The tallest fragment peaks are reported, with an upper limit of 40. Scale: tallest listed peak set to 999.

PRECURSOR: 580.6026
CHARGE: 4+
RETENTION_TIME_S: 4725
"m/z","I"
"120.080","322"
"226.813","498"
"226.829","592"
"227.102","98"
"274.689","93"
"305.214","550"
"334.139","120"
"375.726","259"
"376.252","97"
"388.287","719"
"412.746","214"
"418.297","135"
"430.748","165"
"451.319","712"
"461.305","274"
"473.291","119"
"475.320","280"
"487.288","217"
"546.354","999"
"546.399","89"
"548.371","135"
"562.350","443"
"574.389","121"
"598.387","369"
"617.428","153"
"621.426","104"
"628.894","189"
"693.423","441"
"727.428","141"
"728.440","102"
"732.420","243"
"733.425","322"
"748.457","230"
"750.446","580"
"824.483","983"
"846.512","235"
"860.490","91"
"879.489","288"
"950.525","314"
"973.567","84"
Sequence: [+304.2071]-AVAFGEALK[+304.2071]PEFK[+304.2071], very high
Modified residues: a TMTpro tag on the N-terminus, a TMTpro tag on K9 and a TMTpro tag on K13; Theoretical neutral mass: 2318.3820 Da; Backbone bonds with an ion: 12 of 12; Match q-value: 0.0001; Protein: Serine hydroxymethyltransferase (glyA, Q6MLK1); Protein positions: 272-284; Protein's organism: Bdellovibrio bacteriovorus
Fragment ions:
y1 451.319
y2 598.387
y3 727.428
y4 824.483
y4(2+) 412.746
y5(2+) 628.894
b1 376.252
b2 475.320
b3 546.354
b4 693.423
b5 750.446
b6 879.489
b7 950.525
b9(2+) 748.457
internal PE 227.102
internal FGE 334.139
internal ALK[+304.2071] 617.428
imm. F 120.080
intact tag 305.214

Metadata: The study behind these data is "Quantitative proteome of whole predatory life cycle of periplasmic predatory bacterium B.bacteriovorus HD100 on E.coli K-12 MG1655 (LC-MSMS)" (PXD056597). The sample originates from Bdellovibrio bacteriovorus HD100. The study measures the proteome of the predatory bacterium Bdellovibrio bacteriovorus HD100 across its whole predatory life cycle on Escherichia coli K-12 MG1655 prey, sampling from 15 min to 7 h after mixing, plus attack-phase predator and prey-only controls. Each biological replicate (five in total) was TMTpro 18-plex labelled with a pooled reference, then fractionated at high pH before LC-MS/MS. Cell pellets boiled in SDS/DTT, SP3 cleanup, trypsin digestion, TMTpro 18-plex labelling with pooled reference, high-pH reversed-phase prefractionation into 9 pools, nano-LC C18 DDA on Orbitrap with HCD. Sample details: strain: HD100 and K-12 MG1655; material: cell pellet; genotype: wild type; medium: Ca/HEPES buffer. Enzyme used for proteolysis: trypsin. Recorded on Orbitrap Fusion Lumos.